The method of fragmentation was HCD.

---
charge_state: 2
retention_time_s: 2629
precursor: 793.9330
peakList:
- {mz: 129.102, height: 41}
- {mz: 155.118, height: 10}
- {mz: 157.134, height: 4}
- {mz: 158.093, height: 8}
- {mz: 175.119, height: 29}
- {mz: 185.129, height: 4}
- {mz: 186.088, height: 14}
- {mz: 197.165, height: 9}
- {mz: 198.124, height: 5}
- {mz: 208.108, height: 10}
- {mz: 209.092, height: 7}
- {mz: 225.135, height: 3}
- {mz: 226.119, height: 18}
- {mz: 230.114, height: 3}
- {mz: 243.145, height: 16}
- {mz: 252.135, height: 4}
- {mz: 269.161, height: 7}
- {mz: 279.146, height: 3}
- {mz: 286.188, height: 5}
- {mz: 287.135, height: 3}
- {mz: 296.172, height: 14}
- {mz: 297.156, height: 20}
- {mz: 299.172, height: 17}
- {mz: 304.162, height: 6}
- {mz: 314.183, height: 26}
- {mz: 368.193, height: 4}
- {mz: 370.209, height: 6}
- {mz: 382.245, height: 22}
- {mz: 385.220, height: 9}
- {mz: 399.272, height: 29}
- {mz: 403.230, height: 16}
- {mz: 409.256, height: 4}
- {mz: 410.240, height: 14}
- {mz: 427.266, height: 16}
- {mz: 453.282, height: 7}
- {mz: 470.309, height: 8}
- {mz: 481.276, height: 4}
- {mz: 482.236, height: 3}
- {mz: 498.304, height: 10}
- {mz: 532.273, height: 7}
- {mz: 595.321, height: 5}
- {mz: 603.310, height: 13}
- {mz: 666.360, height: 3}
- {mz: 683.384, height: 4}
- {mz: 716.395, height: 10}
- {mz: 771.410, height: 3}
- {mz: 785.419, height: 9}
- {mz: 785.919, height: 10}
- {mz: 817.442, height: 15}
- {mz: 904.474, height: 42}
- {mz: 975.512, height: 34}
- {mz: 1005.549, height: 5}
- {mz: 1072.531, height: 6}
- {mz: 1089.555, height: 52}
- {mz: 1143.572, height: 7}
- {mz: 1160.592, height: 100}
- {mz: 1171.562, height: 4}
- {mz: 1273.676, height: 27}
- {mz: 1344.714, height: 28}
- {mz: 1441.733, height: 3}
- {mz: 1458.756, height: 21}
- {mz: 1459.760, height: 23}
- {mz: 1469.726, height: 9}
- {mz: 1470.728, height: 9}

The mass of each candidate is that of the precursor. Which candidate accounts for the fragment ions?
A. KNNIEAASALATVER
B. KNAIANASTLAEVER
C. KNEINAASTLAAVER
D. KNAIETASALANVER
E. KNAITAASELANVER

Pick B, KNAIANASTLAEVER.

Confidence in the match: high
Identified fragments: 157.134 -> int AI-28 | 158.093 -> y1-17 | 175.119 -> y1 | 185.129 -> int AI | 186.088 -> int NA | 225.135 -> b2-18 | 226.119 -> b2-17 | 243.145 -> b2 | 286.188 -> a3 | 287.135 -> y2-17 | 296.172 -> b3-18 | 297.156 -> b3-17 | 299.172 -> int NAI | 304.162 -> y2 | 314.183 -> b3 | 370.209 -> int NAIA | 385.220 -> y3-18 | 399.272 -> a4 | 403.230 -> y3 | 409.256 -> b4-18 | 410.240 -> b4-17 | 427.266 -> b4 | 470.309 -> a5 | 481.276 -> b5-17 | 498.304 -> b5 | 532.273 -> y4 | 595.321 -> b6-17 | 603.310 -> y5 | 666.360 -> b7-17 | 683.384 -> b7 | 716.395 -> y6 | 785.419 -> p-17^2+ | 785.919 -> p-17^2+ M+1 | 817.442 -> y7 | 904.474 -> y8 | 975.512 -> y9 | 1072.531 -> y10-17 | 1089.555 -> y10 | 1143.572 -> y11-17 | 1160.592 -> y11 | 1273.676 -> y12 | 1344.714 -> y13 | 1441.733 -> y14-17 | 1458.756 -> y14 | 1459.760 -> y14 M+1